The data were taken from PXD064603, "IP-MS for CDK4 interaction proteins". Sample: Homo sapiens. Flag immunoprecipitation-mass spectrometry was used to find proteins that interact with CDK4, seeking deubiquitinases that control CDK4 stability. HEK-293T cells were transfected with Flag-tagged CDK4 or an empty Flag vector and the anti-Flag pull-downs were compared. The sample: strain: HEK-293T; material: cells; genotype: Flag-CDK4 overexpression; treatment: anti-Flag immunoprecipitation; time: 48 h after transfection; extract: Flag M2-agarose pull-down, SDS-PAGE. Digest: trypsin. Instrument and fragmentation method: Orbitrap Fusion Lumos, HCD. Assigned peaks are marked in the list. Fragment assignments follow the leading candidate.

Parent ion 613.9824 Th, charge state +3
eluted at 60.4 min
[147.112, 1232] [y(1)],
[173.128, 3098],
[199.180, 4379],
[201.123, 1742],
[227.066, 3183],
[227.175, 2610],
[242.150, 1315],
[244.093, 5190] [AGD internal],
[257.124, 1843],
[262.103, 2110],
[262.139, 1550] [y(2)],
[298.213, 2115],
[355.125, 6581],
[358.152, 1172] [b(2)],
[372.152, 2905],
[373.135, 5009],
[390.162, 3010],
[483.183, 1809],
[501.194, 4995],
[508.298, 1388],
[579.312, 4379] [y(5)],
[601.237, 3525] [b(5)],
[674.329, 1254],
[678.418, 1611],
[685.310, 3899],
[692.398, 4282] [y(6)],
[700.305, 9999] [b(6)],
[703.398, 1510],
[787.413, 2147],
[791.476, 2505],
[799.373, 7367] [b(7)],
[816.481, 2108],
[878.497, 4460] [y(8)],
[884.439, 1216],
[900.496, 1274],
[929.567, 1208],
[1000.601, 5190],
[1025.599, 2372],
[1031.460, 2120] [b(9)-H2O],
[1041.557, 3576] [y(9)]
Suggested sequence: [Carbamidomethyl]-HYAGDVVYSVIGFIDK
Confidence: speculative, 35%
Alternative assignments: H[Carbamidomethyl]YAGDVVYSVIGFIDK, speculative, 35%
Precursor neutral mass: 1838.925 Da